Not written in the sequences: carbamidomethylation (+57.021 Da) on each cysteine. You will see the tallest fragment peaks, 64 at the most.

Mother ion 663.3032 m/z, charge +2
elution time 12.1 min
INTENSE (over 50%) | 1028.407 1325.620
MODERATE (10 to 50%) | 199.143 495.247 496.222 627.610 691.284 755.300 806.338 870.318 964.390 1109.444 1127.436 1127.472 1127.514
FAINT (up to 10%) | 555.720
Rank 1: VVVGTDGSDSSM[+15.9949]R, probability 90%
Molecular formula: C51H88N16O23S
Calculated mass: 1324.5929 Da
Mass error: -0.8 ppm
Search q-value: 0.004
Observed mass: 1324.592 Da
Specificity: one end was not made by the enzyme
Stretches of unproven order: G4-T5, G7-D9, S10-R13
Annotation:
199.14  b2
496.22  y4
555.72  y11-NH3^2+
755.30  y7
806.34  y8-CH4SO
870.32  y8
964.39  y10-CH4SO
1028.41  y10
1109.44  y11-H2O
1127.47  y11
1325.62  precursor

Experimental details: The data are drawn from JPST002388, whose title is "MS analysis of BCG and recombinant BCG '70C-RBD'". The study checks expression of a recombinant fusion protein (MPB70 C-terminal region with the SARS-CoV-2 spike receptor-binding domain) in Mycobacterium bovis BCG. Culture filtrate and cell lysate of parental BCG and recombinant BCG 70C-RBD were separated by SDS-PAGE, and bands near 40 and 60 kDa were analysed by LC-MS/MS. Conditions of this sample: organism: Mycobacterium bovis BCG; medium: Sauton medium; extract: SDS-PAGE gel band, in-gel trypsin digest. The sample was digested using trypsin. Instrument: TripleTOF 5600.